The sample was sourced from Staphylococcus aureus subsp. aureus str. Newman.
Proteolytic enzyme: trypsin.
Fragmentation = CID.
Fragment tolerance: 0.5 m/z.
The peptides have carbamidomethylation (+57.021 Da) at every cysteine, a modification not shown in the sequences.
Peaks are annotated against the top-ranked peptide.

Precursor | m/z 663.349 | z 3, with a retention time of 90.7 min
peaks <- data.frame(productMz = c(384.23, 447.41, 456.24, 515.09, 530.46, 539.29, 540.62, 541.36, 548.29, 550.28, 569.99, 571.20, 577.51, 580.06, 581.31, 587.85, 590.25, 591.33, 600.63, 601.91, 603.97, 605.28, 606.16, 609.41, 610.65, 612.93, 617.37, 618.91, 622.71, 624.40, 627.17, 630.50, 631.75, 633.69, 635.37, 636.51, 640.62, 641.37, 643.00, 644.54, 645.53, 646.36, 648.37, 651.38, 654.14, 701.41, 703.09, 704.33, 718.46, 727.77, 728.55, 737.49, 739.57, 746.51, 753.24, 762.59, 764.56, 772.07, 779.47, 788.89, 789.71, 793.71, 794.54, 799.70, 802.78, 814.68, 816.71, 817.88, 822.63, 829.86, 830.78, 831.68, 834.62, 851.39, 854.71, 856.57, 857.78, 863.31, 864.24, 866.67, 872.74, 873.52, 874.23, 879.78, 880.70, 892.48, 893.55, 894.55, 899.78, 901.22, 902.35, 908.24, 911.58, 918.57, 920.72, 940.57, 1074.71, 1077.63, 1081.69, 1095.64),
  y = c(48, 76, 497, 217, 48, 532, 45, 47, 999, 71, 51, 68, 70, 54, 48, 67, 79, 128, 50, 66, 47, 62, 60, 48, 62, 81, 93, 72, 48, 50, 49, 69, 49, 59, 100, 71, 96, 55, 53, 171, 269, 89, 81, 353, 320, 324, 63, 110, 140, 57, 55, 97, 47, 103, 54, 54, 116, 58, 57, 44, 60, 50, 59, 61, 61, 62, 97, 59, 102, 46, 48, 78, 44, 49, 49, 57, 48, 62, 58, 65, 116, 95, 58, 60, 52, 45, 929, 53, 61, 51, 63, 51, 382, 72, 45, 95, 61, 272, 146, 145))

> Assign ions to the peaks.
384.23: y3
456.24: y7 2+
539.29: b10 2+
548.29: y9 2+
550.28: b5
612.93: y10 2+
635.37: b12-H2O 2+
644.54: b12 2+
651.38: b6
701.41: y5
737.49: b13 2+
746.51: b7-H2O
764.56: b7
893.55: b8 or y7-H2O
911.58: y7
1077.63: b10
1095.64: y9

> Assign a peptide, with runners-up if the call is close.
  VVHDVTIEPSPIWMQAR[Label:13C(6)15N(4)] - 99%